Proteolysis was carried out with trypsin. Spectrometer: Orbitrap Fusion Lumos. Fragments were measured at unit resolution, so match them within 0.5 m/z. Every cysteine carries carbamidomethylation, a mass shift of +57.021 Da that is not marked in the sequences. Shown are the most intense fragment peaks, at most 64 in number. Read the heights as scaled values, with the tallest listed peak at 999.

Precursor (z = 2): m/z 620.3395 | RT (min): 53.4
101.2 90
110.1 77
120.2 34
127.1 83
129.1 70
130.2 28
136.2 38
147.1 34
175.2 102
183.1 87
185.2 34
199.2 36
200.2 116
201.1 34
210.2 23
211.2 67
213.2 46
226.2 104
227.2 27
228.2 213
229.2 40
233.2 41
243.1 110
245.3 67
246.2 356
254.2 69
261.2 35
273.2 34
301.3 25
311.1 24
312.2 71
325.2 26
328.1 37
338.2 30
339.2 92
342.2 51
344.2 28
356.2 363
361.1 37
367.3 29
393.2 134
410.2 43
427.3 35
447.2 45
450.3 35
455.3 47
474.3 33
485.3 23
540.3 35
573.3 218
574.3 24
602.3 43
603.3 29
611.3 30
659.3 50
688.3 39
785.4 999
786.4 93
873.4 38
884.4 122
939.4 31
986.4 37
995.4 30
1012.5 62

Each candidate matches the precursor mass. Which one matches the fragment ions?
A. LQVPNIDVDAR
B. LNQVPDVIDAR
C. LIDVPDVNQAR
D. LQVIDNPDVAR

The answer is B. Counting the matched b and y ions gives 6 for A, 14 for B, 4 for C and 5 for D.

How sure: very high, 99%
Annotated peaks:
175.2  y1
200.2  a2
210.2  b2-H2O
211.2  b2-NH3
228.2  b2
246.2  y2
328.1  a3
338.2  b3-H2O
339.2  b3-NH3
344.2  y3-NH3
356.2  b3
361.1  y3
393.2  y7^2
427.3  a4
455.3  b4
474.3  y4
573.3  y5
574.3  y5 M+1
611.3  prec-H2O^2
688.3  y6
785.4  y7
786.4  y7 M+1
884.4  y8
1012.5  y9